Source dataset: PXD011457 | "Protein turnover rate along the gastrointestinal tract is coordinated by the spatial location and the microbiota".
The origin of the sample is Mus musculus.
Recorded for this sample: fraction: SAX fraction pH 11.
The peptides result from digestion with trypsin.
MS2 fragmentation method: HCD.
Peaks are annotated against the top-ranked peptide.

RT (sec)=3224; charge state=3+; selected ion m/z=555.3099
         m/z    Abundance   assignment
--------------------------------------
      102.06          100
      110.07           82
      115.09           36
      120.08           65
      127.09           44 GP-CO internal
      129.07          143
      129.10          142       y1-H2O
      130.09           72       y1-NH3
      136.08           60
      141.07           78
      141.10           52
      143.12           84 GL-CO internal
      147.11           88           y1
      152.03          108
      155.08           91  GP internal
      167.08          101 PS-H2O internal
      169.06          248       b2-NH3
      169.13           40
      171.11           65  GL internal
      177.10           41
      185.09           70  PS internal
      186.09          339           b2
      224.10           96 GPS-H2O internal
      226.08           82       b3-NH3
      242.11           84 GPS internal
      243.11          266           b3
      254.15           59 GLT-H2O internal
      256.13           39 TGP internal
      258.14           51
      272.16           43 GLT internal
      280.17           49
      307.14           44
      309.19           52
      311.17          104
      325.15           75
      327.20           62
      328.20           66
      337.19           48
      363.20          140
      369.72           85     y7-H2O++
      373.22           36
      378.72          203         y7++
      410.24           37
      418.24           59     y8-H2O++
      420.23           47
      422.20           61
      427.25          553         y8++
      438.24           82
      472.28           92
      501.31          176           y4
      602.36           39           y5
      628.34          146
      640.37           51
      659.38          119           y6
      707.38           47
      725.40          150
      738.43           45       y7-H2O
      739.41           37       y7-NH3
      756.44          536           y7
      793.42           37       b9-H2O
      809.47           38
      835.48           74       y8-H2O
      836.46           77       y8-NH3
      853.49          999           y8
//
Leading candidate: GQGLTGPSLPPGTPTRK (confident)
Modifications: none; Molecular formula: C72H122N22O23; Calculated mass: 1662.9053 Da; Explained intensity: 69%; Bond coverage: 8 of 16; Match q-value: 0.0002; Observed mass: 1662.908 Da